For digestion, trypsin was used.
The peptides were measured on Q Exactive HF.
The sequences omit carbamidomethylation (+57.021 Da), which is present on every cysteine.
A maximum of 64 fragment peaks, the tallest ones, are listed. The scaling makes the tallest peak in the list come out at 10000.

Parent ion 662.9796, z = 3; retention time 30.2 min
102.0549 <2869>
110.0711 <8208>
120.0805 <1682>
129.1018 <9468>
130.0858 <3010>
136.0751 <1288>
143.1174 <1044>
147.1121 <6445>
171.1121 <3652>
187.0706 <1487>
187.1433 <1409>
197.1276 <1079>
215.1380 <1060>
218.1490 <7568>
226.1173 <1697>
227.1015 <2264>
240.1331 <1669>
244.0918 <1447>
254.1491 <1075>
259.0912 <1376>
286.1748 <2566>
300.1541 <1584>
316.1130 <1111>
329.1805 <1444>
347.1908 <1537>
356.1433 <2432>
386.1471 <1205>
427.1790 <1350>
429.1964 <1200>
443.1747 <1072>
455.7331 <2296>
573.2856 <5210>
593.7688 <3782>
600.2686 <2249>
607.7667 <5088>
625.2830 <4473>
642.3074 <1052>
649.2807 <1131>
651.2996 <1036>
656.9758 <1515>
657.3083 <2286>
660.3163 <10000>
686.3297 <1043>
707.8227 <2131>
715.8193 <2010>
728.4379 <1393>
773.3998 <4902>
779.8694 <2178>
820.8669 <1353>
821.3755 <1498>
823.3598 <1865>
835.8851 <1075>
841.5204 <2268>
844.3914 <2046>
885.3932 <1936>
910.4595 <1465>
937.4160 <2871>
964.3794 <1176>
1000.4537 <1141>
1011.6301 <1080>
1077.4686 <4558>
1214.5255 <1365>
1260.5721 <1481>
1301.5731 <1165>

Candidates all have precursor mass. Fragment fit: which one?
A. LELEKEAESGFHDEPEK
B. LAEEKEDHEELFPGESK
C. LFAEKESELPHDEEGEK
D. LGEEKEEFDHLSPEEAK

D, i.e. LGEEKEEFDHLSPEEAK.

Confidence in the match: very high, 99%
Interpreted peaks:
- y1, 147.1121
- y2, 218.1490
- y3, 347.1908
- y5, 573.2856
- y6, 660.3163
- y7, 773.3998
- y8, 910.4595
- y8(2+), 455.7331
- y11(2+), 651.2996
- y12(2+), 715.8193
- y13(2+), 779.8694
- y14(2+), 844.3914
- y16(2+), 937.4160
- y16(3+), 625.2830
- b2, 171.1121
- b3, 300.1541
- b4, 429.1964
- b6, 686.3297
- b9, 1077.4686
- b10, 1214.5255
- b10(2+), 607.7667
- b12(2+), 707.8227
- b14(2+), 820.8669
- b15(2+), 885.3932
- y1-18, 129.1018
- y1-17, 130.0858
- y3-18, 329.1805
- y6-18, 642.3074
- y14-17(2+), 835.8851
- a2, 143.1174
- prec-18(3+), 656.9758
- prec-17(3+), 657.3083
- int(GE), 187.0706
- int(PE), 227.1015
- int(EE), 259.0912
- int(GEE), 316.1130
- int(PEE), 356.1433
- int(PEEA), 427.1790
- int(SPEE), 443.1747
- imm. E, 102.0549
- imm. H, 110.0711
- imm. F, 120.0805
- b14(2+) iso1, 821.3755